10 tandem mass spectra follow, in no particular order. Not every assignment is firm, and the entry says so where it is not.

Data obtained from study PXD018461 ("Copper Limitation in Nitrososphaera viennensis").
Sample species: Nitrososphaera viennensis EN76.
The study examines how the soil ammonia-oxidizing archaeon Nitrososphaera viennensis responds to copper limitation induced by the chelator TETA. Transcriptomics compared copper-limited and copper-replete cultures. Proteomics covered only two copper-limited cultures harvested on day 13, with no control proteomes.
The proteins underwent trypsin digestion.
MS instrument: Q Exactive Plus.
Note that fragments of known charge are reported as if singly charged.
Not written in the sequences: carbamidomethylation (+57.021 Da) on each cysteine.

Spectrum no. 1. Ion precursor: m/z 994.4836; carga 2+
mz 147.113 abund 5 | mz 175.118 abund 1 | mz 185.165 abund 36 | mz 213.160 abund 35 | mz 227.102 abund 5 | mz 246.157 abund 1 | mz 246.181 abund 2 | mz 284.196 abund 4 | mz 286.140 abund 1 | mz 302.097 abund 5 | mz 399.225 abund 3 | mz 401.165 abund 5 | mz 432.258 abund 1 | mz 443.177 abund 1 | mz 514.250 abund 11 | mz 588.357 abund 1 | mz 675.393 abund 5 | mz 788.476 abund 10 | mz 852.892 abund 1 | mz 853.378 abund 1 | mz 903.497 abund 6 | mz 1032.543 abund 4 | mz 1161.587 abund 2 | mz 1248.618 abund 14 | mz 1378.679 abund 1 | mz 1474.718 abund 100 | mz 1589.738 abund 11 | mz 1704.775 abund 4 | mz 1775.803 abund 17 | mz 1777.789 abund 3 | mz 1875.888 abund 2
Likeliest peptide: IVADDPESEEDISRWVK, 99%
Bond coverage: 14 of 16 | Protein's organism: Nitrososphaera viennensis
Annotation:
mz 147.113 abund 5 (y1) | mz 175.118 abund 1 (?) | mz 185.165 abund 36 (a2) | mz 213.160 abund 35 (b2) | mz 227.102 abund 5 (internal PE) | mz 246.157 abund 1 (?) | mz 246.181 abund 2 (y2) | mz 284.196 abund 4 (b3) | mz 286.140 abund 1 (internal VAD) | mz 302.097 abund 5 (internal ADD) | mz 399.225 abund 3 (b4) | mz 401.165 abund 5 (internal VADD) | mz 432.258 abund 1 (y3) | mz 443.177 abund 1 (internal PESE) | mz 514.250 abund 11 (b5) | mz 588.357 abund 1 (y4) | mz 675.393 abund 5 (y5) | mz 788.476 abund 10 (y6) | mz 852.892 abund 1 (y14++) | mz 853.378 abund 1 (?) | mz 903.497 abund 6 (y7) | mz 1032.543 abund 4 (y8) | mz 1161.587 abund 2 (y9) | mz 1248.618 abund 14 (y10) | mz 1378.679 abund 1 (?) | mz 1474.718 abund 100 (y12) | mz 1589.738 abund 11 (y13) | mz 1704.775 abund 4 (y14) | mz 1775.803 abund 17 (y15) | mz 1777.789 abund 3 (?) | mz 1875.888 abund 2 (?)

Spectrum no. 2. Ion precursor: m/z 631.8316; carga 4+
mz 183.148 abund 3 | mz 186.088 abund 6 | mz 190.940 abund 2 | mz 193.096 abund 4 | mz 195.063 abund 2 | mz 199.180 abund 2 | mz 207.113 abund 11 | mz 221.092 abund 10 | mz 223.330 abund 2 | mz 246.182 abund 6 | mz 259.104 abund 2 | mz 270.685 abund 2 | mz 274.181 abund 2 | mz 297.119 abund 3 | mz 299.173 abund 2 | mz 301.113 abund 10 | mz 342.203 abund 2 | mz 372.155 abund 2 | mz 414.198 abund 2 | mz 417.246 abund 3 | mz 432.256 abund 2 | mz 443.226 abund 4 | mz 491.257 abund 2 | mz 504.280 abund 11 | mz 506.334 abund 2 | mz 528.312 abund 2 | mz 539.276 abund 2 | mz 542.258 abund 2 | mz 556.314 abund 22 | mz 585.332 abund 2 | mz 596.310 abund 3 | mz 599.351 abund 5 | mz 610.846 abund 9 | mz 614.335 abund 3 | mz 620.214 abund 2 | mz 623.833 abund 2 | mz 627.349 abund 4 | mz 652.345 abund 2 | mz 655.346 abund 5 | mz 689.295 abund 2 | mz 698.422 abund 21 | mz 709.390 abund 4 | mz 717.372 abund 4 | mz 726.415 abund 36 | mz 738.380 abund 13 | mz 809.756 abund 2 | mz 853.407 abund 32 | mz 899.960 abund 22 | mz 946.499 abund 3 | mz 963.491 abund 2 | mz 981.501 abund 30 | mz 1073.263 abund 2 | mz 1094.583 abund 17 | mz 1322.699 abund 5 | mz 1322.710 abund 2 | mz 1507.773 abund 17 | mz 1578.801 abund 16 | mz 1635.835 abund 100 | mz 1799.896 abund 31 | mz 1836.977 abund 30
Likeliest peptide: VAKEQGLYGAGQDLLKDSFSGNVK, 99%
Bond coverage: 13 of 23 | Protein's organism: Nitrososphaera viennensis
Annotation:
mz 183.148 abund 3 (?) | mz 186.088 abund 6 (internal QG) | mz 190.940 abund 2 (?) | mz 193.096 abund 4 (internal YG-CO) | mz 195.063 abund 2 (?) | mz 199.180 abund 2 (?) | mz 207.113 abund 11 (?) | mz 221.092 abund 10 (internal YG) | mz 223.330 abund 2 (?) | mz 246.182 abund 6 (y2) | mz 259.104 abund 2 (internal SGN) | mz 270.685 abund 2 (?) | mz 274.181 abund 2 (?) | mz 297.119 abund 3 (?) | mz 299.173 abund 2 (internal QGL) | mz 301.113 abund 10 (internal GQD) | mz 342.203 abund 2 (internal DLL) | mz 372.155 abund 2 (internal AGQD) | mz 414.198 abund 2 (internal GQDL) | mz 417.246 abund 3 (y4) | mz 432.256 abund 2 (?) | mz 443.226 abund 4 (internal KEQG) | mz 491.257 abund 2 (y9++) | mz 504.280 abund 11 (y5) | mz 506.334 abund 2 (?) | mz 528.312 abund 2 (a5) | mz 539.276 abund 2 (b5-NH3) | mz 542.258 abund 2 (?) | mz 556.314 abund 22 (b5) | mz 585.332 abund 2 (?) | mz 596.310 abund 3 (b17+++) | mz 599.351 abund 5 (?) | mz 610.846 abund 9 (?) | mz 614.335 abund 3 (?) | mz 620.214 abund 2 (?) | mz 623.833 abund 2 (?) | mz 627.349 abund 4 (?) | mz 652.345 abund 2 (?) | mz 655.346 abund 5 (?) | mz 689.295 abund 2 (?) | mz 698.422 abund 21 (a7) | mz 709.390 abund 4 (b7-NH3) | mz 717.372 abund 4 (y13-NH3++) | mz 726.415 abund 36 (b7) | mz 738.380 abund 13 (y7) | mz 809.756 abund 2 (?) | mz 853.407 abund 32 (y8) | mz 899.960 abund 22 (y17++) | mz 946.499 abund 3 (b9) | mz 963.491 abund 2 (y9-H2O) | mz 981.501 abund 30 (y9) | mz 1073.263 abund 2 (?) | mz 1094.583 abund 17 (y10) | mz 1322.699 abund 5 (y12) | mz 1322.710 abund 2 (?) | mz 1507.773 abund 17 (y14) | mz 1578.801 abund 16 (y15) | mz 1635.835 abund 100 (y16) | mz 1799.896 abund 31 (?) | mz 1836.977 abund 30 (?)

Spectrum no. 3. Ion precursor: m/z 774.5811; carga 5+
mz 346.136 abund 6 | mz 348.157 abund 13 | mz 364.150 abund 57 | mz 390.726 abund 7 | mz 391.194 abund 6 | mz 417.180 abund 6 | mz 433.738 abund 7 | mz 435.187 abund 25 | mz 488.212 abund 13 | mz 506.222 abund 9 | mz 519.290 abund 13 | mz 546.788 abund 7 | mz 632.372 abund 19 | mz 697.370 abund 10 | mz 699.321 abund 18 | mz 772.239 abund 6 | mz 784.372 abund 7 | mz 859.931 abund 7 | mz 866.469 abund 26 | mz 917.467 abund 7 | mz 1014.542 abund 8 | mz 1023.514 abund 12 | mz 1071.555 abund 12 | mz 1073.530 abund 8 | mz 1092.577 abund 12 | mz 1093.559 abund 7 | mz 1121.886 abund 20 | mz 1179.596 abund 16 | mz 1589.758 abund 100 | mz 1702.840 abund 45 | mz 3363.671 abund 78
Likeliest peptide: SFEAAPGTIRGDFGLGFTDNIIHASDSPESFIKESR, 90%
Bond coverage: 12 of 35 | Protein's organism: Nitrososphaera viennensis
Annotation:
mz 346.136 abund 6 (b3-H2O) | mz 348.157 abund 13 (internal FEA) | mz 364.150 abund 57 (b3) | mz 390.726 abund 7 (?) | mz 391.194 abund 6 (y3) | mz 417.180 abund 6 (b4-H2O) | mz 433.738 abund 7 (y7++) | mz 435.187 abund 25 (b4) | mz 488.212 abund 13 (b5-H2O) | mz 506.222 abund 9 (b5) | mz 519.290 abund 13 (y4) | mz 546.788 abund 7 (y9++) | mz 632.372 abund 19 (y5) | mz 697.370 abund 10 (?) | mz 699.321 abund 18 (?) | mz 772.239 abund 6 (?) | mz 784.372 abund 7 (?) | mz 859.931 abund 7 (?) | mz 866.469 abund 26 (y7) | mz 917.467 abund 7 (?) | mz 1014.542 abund 8 (?) | mz 1023.514 abund 12 (?) | mz 1071.555 abund 12 (?) | mz 1073.530 abund 8 (y19++) | mz 1092.577 abund 12 (y9) | mz 1093.559 abund 7 (?) | mz 1121.886 abund 20 (y31+++) | mz 1179.596 abund 16 (y10) | mz 1589.758 abund 100 (y14) | mz 1702.840 abund 45 (y15) | mz 3363.671 abund 78 (y31)

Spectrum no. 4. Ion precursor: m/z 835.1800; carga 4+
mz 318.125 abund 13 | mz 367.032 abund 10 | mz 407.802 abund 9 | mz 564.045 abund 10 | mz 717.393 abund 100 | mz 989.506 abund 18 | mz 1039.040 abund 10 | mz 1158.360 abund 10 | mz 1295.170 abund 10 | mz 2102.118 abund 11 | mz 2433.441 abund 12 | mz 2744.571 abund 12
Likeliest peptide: MWILNEFPFPVKAETFVEVASGQPPTQFK, 60%
Annotation:
mz 318.125 abund 13 (b2) | mz 367.032 abund 10 (?) | mz 407.802 abund 9 (?) | mz 564.045 abund 10 (?) | mz 717.393 abund 100 (y6) | mz 989.506 abund 18 (y9) | mz 1039.040 abund 10 (?) | mz 1158.360 abund 10 (?) | mz 1295.170 abund 10 (?) | mz 2102.118 abund 11 (?) | mz 2433.441 abund 12 (?) | mz 2744.571 abund 12 (?)

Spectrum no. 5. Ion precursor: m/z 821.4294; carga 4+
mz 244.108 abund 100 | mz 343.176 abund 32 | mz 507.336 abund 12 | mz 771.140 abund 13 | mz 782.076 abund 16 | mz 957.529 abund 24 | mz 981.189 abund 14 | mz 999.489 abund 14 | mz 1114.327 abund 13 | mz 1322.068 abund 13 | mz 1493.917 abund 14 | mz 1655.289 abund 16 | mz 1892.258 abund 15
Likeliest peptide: WGVVAGDNGEKEKPEPMFALLDRLVEAVGR, 60%
Annotation:
mz 244.108 abund 100 (b2) | mz 343.176 abund 32 (b3) | mz 507.336 abund 12 (?) | mz 771.140 abund 13 (?) | mz 782.076 abund 16 (?) | mz 957.529 abund 24 (?) | mz 981.189 abund 14 (?) | mz 999.489 abund 14 (?) | mz 1114.327 abund 13 (?) | mz 1322.068 abund 13 (?) | mz 1493.917 abund 14 (?) | mz 1655.289 abund 16 (?) | mz 1892.258 abund 15 (?)

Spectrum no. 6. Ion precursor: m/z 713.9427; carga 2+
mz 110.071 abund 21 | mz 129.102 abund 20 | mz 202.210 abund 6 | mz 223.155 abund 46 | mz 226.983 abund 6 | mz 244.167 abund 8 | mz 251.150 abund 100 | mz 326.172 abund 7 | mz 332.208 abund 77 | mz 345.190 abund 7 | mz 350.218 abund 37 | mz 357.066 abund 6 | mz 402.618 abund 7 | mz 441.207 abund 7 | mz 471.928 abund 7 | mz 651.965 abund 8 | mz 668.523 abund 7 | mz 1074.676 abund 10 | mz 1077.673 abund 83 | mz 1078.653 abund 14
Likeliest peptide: HLVPIVPVEKAPK, 90%
Bond coverage: 3 of 12 | Protein's organism: Nitrososphaera viennensis
Annotation:
mz 110.071 abund 21 (imm(H)) | mz 129.102 abund 20 (y1-H2O) | mz 202.210 abund 6 (?) | mz 223.155 abund 46 (a2) | mz 226.983 abund 6 (?) | mz 244.167 abund 8 (y2) | mz 251.150 abund 100 (b2) | mz 326.172 abund 7 (internal PVE) | mz 332.208 abund 77 (b3-H2O) | mz 345.190 abund 7 (?) | mz 350.218 abund 37 (b3) | mz 357.066 abund 6 (?) | mz 402.618 abund 7 (?) | mz 441.207 abund 7 (?) | mz 471.928 abund 7 (?) | mz 651.965 abund 8 (?) | mz 668.523 abund 7 (?) | mz 1074.676 abund 10 (?) | mz 1077.673 abund 83 (y10) | mz 1078.653 abund 14 (?)

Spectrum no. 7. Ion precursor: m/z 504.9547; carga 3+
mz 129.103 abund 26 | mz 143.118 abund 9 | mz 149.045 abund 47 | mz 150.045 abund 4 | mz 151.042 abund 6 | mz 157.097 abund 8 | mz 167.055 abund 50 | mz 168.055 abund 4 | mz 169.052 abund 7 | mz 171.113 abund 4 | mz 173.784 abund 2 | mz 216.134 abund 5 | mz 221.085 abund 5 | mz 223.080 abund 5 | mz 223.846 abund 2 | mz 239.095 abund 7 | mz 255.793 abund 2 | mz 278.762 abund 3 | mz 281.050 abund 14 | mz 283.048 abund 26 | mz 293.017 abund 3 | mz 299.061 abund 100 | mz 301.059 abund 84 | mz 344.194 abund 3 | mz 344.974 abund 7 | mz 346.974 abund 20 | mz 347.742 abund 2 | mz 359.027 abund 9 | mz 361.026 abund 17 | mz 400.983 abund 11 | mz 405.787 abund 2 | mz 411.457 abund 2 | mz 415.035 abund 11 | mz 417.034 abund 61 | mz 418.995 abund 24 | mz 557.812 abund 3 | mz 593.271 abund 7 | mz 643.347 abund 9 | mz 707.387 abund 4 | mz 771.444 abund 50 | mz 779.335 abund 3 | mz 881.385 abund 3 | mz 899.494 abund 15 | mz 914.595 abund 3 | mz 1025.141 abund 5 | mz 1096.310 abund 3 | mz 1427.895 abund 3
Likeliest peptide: VGIESKQPNSAVRK, 90%
Bond coverage: 5 of 13 | Protein's organism: Nitrososphaera viennensis
Annotation:
mz 129.103 abund 26 (a2) | mz 143.118 abund 9 (?) | mz 149.045 abund 47 (?) | mz 150.045 abund 4 (?) | mz 151.042 abund 6 (?) | mz 157.097 abund 8 (b2) | mz 167.055 abund 50 (?) | mz 168.055 abund 4 (?) | mz 169.052 abund 7 (?) | mz 171.113 abund 4 (?) | mz 173.784 abund 2 (?) | mz 216.134 abund 5 (?) | mz 221.085 abund 5 (?) | mz 223.080 abund 5 (?) | mz 223.846 abund 2 (?) | mz 239.095 abund 7 (?) | mz 255.793 abund 2 (?) | mz 278.762 abund 3 (?) | mz 281.050 abund 14 (?) | mz 283.048 abund 26 (?) | mz 293.017 abund 3 (?) | mz 299.061 abund 100 (?) | mz 301.059 abund 84 (?) | mz 344.194 abund 3 (?) | mz 344.974 abund 7 (?) | mz 346.974 abund 20 (?) | mz 347.742 abund 2 (?) | mz 359.027 abund 9 (?) | mz 361.026 abund 17 (?) | mz 400.983 abund 11 (?) | mz 405.787 abund 2 (?) | mz 411.457 abund 2 (?) | mz 415.035 abund 11 (?) | mz 417.034 abund 61 (?) | mz 418.995 abund 24 (?) | mz 557.812 abund 3 (y10++) | mz 593.271 abund 7 (?) | mz 643.347 abund 9 (?) | mz 707.387 abund 4 (y13++) | mz 771.444 abund 50 (y7) | mz 779.335 abund 3 (?) | mz 881.385 abund 3 (?) | mz 899.494 abund 15 (y8) | mz 914.595 abund 3 (?) | mz 1025.141 abund 5 (?) | mz 1096.310 abund 3 (?) | mz 1427.895 abund 3 (?)

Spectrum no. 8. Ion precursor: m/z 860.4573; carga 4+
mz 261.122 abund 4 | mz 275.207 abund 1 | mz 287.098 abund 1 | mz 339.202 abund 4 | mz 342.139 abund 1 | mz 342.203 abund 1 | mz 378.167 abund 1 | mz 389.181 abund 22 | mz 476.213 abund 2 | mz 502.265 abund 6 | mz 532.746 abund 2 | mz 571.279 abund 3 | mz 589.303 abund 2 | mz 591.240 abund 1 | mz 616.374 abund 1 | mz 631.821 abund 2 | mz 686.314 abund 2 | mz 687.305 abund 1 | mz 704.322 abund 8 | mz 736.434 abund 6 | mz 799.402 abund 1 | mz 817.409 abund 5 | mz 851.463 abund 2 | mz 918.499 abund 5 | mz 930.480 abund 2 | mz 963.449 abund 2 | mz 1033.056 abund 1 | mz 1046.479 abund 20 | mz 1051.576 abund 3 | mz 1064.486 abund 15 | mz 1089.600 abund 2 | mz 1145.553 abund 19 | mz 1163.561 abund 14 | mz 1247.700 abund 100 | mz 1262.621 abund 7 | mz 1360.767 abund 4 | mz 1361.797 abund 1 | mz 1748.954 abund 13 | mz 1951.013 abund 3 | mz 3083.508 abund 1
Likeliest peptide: VDYEKQEATVVLLDSPYQIPVTVDANYLKK, 90%
Bond coverage: 14 of 29 | Protein's organism: Nitrososphaera viennensis
Annotation:
mz 261.122 abund 4 (internal PY) | mz 275.207 abund 1 (y2) | mz 287.098 abund 1 (?) | mz 339.202 abund 4 (internal QIP) | mz 342.139 abund 1 (?) | mz 342.203 abund 1 (internal LLD) | mz 378.167 abund 1 (b3) | mz 389.181 abund 22 (internal PYQ) | mz 476.213 abund 2 (internal SPYQ) | mz 502.265 abund 6 (internal PYQI) | mz 532.746 abund 2 (b9++) | mz 571.279 abund 3 (?) | mz 589.303 abund 2 (?) | mz 591.240 abund 1 (?) | mz 616.374 abund 1 (?) | mz 631.821 abund 2 (b11++) | mz 686.314 abund 2 (?) | mz 687.305 abund 1 (?) | mz 704.322 abund 8 (?) | mz 736.434 abund 6 (y6) | mz 799.402 abund 1 (?) | mz 817.409 abund 5 (?) | mz 851.463 abund 2 (y7) | mz 918.499 abund 5 (y16++) | mz 930.480 abund 2 (?) | mz 963.449 abund 2 (b8) | mz 1033.056 abund 1 (?) | mz 1046.479 abund 20 (b9-H2O) | mz 1051.576 abund 3 (y9) | mz 1064.486 abund 15 (b9) | mz 1089.600 abund 2 (?) | mz 1145.553 abund 19 (b10-H2O) | mz 1163.561 abund 14 (b10) | mz 1247.700 abund 100 (y11) | mz 1262.621 abund 7 (b11) | mz 1360.767 abund 4 (y12) | mz 1361.797 abund 1 (?) | mz 1748.954 abund 13 (y15) | mz 1951.013 abund 3 (y17) | mz 3083.508 abund 1 (?)

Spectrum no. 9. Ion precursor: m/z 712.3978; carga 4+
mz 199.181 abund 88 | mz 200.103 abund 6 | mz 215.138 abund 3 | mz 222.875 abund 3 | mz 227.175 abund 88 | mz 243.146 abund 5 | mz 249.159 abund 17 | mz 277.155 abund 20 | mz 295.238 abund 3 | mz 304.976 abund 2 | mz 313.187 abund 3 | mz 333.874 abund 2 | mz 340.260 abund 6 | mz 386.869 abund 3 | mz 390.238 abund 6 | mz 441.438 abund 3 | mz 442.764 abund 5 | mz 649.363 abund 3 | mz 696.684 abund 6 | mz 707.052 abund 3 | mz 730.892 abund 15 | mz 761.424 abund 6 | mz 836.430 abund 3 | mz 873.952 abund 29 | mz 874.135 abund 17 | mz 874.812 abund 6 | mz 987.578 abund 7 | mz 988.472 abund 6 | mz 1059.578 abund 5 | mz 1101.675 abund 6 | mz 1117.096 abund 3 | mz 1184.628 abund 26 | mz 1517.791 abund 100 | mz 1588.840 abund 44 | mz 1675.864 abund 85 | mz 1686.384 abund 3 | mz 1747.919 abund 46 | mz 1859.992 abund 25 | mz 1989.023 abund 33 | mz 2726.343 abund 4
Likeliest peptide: LLLYLNKELASAGYIQGDRVHFLGR, 99%
Bond coverage: 13 of 24 | Protein's organism: Nitrososphaera viennensis
Annotation:
mz 199.181 abund 88 (a2) | mz 200.103 abund 6 (?) | mz 215.138 abund 3 (?) | mz 222.875 abund 3 (?) | mz 227.175 abund 88 (b2) | mz 243.146 abund 5 (internal NK) | mz 249.159 abund 17 (internal LY-CO) | mz 277.155 abund 20 (internal LY) | mz 295.238 abund 3 (?) | mz 304.976 abund 2 (?) | mz 313.187 abund 3 (?) | mz 333.874 abund 2 (?) | mz 340.260 abund 6 (b3) | mz 386.869 abund 3 (?) | mz 390.238 abund 6 (internal LLY) | mz 441.438 abund 3 (?) | mz 442.764 abund 5 (y7++) | mz 649.363 abund 3 (y11++) | mz 696.684 abund 6 (?) | mz 707.052 abund 3 (b19+++) | mz 730.892 abund 15 (y12++) | mz 761.424 abund 6 (?) | mz 836.430 abund 3 (y22+++) | mz 873.952 abund 29 (y16++) | mz 874.135 abund 17 (y23+++) | mz 874.812 abund 6 (?) | mz 987.578 abund 7 (b8) | mz 988.472 abund 6 (?) | mz 1059.578 abund 5 (?) | mz 1101.675 abund 6 (?) | mz 1117.096 abund 3 (?) | mz 1184.628 abund 26 (y10) | mz 1517.791 abund 100 (y13) | mz 1588.840 abund 44 (y14) | mz 1675.864 abund 85 (y15) | mz 1686.384 abund 3 (?) | mz 1747.919 abund 46 (?) | mz 1859.992 abund 25 (y17) | mz 1989.023 abund 33 (y18) | mz 2726.343 abund 4 (?)

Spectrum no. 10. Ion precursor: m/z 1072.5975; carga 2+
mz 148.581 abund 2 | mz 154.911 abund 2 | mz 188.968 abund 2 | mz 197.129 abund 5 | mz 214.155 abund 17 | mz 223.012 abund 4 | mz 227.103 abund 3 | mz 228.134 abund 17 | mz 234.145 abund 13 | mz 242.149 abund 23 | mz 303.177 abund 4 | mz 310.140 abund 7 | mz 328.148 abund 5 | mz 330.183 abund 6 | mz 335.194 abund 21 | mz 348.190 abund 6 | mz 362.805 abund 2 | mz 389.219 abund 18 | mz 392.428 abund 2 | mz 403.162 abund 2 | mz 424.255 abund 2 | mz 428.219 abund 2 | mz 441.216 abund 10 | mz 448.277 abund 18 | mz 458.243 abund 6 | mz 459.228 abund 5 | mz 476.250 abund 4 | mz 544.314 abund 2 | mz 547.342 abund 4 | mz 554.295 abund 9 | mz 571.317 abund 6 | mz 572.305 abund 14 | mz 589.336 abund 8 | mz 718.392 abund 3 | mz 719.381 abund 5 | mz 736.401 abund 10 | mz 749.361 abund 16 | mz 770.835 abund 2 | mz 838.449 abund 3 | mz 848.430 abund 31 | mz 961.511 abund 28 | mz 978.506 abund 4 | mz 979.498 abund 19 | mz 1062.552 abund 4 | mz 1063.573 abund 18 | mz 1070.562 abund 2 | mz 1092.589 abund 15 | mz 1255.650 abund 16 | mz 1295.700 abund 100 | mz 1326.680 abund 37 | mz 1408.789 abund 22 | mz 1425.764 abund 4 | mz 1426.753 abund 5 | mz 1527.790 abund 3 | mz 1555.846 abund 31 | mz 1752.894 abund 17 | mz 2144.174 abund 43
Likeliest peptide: QLFSLFLPKDFNFVITSK, 99%
Bond coverage: 11 of 17 | Protein's organism: Nitrososphaera viennensis
Annotation:
mz 148.581 abund 2 (?) | mz 154.911 abund 2 (?) | mz 188.968 abund 2 (?) | mz 197.129 abund 5 (?) | mz 214.155 abund 17 (a2) | mz 223.012 abund 4 (?) | mz 227.103 abund 3 (?) | mz 228.134 abund 17 (?) | mz 234.145 abund 13 (y2) | mz 242.149 abund 23 (b2) | mz 303.177 abund 4 (?) | mz 310.140 abund 7 (?) | mz 328.148 abund 5 (?) | mz 330.183 abund 6 (internal LFS-H2O) | mz 335.194 abund 21 (y3) | mz 348.190 abund 6 (internal LFS) | mz 362.805 abund 2 (?) | mz 389.219 abund 18 (b3) | mz 392.428 abund 2 (?) | mz 403.162 abund 2 (?) | mz 424.255 abund 2 (?) | mz 428.219 abund 2 (?) | mz 441.216 abund 10 (?) | mz 448.277 abund 18 (y4) | mz 458.243 abund 6 (b4-H2O) | mz 459.228 abund 5 (b4-NH3) | mz 476.250 abund 4 (b4) | mz 544.314 abund 2 (?) | mz 547.342 abund 4 (y5) | mz 554.295 abund 9 (?) | mz 571.317 abund 6 (b5-H2O) | mz 572.305 abund 14 (b5-NH3) | mz 589.336 abund 8 (b5) | mz 718.392 abund 3 (b6-H2O) | mz 719.381 abund 5 (b6-NH3) | mz 736.401 abund 10 (b6) | mz 749.361 abund 16 (internal PKDFNF) | mz 770.835 abund 2 (?) | mz 838.449 abund 3 (?) | mz 848.430 abund 31 (?) | mz 961.511 abund 28 (?) | mz 978.506 abund 4 (?) | mz 979.498 abund 19 (?) | mz 1062.552 abund 4 (?) | mz 1063.573 abund 18 (p-H2O++) | mz 1070.562 abund 2 (y9) | mz 1092.589 abund 15 (?) | mz 1255.650 abund 16 (?) | mz 1295.700 abund 100 (y11) | mz 1326.680 abund 37 (?) | mz 1408.789 abund 22 (y12) | mz 1425.764 abund 4 (?) | mz 1426.753 abund 5 (?) | mz 1527.790 abund 3 (?) | mz 1555.846 abund 31 (y13) | mz 1752.894 abund 17 (?) | mz 2144.174 abund 43 (p)